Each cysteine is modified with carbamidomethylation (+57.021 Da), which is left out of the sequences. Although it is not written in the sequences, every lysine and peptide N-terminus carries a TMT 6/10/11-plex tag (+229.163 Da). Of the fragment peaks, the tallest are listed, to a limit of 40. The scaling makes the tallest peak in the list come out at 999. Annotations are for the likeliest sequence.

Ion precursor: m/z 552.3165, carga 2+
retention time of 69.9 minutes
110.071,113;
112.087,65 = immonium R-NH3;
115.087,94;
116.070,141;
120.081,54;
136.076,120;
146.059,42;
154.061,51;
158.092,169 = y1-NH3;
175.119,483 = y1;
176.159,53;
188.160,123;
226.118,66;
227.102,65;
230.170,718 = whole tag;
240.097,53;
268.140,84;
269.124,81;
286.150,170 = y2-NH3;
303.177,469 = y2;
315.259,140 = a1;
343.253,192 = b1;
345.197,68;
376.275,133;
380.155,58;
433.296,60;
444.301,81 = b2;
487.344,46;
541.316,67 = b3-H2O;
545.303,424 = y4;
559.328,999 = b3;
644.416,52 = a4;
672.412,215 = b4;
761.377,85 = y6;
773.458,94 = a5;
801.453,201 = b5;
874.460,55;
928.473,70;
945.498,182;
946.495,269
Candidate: LTDLEQR 99%
PTMs: only the fixed ones
Formula: C44[13C]4H83N12[15N]O16
Mass error: -0.1 ppm
Intensity explained: 69%
Backbone bonds with an ion: 6 of 6

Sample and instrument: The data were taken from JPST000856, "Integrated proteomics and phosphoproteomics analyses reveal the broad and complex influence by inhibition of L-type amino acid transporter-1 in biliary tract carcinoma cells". Source species: Homo sapiens. The protease used was trypsin. Which instrument? Q Exactive.